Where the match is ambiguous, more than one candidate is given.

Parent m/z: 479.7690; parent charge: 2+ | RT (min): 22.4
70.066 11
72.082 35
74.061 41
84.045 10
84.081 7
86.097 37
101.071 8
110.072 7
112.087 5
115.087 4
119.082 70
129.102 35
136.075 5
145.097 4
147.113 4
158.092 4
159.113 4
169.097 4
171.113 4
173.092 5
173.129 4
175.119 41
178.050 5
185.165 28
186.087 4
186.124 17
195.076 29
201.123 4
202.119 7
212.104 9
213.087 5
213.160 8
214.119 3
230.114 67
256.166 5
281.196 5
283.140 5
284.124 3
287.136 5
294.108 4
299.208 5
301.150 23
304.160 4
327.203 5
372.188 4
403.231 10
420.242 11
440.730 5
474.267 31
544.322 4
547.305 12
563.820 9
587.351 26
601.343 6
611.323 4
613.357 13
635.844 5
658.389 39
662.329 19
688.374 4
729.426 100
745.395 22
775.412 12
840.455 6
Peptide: TQAALAVER
Match probability: 99%
Calculated mass: 957.5243 Da; Bonds covered: 7 of 8; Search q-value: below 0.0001; Protein match: Lipid II isoglutaminyl synthase (glutamine-hydrolyzing) subunit MurT (murD, Q0RSZ2); Protein positions: 13-21; Species: Frankia alni; Measured neutral mass: 957.523 Da; Stretches of unproven order: T1-Q2
Ion assignments: y1 (175.119), y2 (304.160), y3 (403.231), y4 (474.267), y5 (587.351), y6 (658.389), y7 (729.426), b2 (230.114), b3 (301.150), b4 (372.188), y1-NH3 (158.092), y2-NH3 (287.136), y8-NH3 (840.455), y8-H2O 2+ (420.242), b2-H2O (212.104), b2-NH3 (213.087), b3-H2O (283.140), b3-NH3 (284.124), a1 (74.061), a2 (202.119), int(AV) (171.113), int(AAL) (256.166), int(AALA) (327.203), imm. V (72.082), imm. E-H2O (84.045), imm. L/I (86.097), imm. Q (101.071), imm. R-NH3 (112.087)
Probable co-eluting peptide: VLGSGGGGVVR/2 at m/z 479.28, with b2 (213.160), y6 (544.322), y7 (601.343), y8 (688.374), y9 (745.395)

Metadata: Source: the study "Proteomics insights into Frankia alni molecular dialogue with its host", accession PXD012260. The biological material was derived from Frankia alni ACN14a. Conditions of this sample: strain: ACN14a. The digesting enzyme was trypsin. Spectra from Q Exactive.